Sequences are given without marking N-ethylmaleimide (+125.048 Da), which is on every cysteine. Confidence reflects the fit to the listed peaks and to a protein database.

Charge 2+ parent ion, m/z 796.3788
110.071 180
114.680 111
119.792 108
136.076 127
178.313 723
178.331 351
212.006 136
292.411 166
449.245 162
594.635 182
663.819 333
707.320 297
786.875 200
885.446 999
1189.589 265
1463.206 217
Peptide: DCHLIPPAGSAETR
Est. probability: 60%
Next best: anything else (40%)
Fragment assignments:
885.446  y9
707.320  b5
110.071  H immonium

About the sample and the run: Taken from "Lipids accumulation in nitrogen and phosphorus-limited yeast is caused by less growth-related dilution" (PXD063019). The study covers Yarrowia lipolytica and Rhodotorula toruloides. Conditions of this sample: strain: IFO0880; material: cells; method: label-free data-dependent acquisition, Orbitrap Fusion Lumos. The protein sample was treated with trypsin for digestion. Peptides were fragmented with HCD.